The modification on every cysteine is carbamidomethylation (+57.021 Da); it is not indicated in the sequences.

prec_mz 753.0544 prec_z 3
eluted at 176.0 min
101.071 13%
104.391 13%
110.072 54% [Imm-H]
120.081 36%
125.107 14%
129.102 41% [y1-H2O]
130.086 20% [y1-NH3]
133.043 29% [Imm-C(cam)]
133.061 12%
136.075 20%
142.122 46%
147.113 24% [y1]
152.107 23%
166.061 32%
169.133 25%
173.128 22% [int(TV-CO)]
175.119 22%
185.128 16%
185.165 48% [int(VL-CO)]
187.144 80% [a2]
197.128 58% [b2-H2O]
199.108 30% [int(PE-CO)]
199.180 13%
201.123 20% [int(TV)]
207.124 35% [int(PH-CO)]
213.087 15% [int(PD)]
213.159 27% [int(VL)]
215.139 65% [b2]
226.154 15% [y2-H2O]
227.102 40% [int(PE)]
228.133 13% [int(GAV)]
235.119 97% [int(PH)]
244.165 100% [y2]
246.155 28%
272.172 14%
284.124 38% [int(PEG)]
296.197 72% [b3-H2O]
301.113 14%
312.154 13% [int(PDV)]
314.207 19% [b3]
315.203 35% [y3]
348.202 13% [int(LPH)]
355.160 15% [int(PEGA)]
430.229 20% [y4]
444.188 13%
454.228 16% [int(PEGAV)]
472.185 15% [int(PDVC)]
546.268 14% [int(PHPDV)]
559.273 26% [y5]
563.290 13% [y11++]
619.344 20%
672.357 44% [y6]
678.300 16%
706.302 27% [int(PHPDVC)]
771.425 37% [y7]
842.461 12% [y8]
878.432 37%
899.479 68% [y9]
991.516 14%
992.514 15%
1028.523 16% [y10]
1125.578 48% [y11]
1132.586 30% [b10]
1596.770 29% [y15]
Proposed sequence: LTVLPHPDVCPEGAVIEDAPK (99%)
Modifications: only the fixed ones
Monoisotopic mass: 2256.1460 Da
Intensity explained: 76%
Cleavages seen: 14 of 20
Neutral mass: 2256.141 Da
Order not fixed by the main ion series: L1-T2, L4-H6, P7-C10

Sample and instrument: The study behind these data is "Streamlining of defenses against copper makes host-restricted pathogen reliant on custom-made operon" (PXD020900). Organism(s): Bordetella bronchiseptica. Conditions of this sample: material: cells; medium: Stainer-Scholte medium. Proteolysis was carried out with trypsin. The instrument in this experiment was Q Exactive.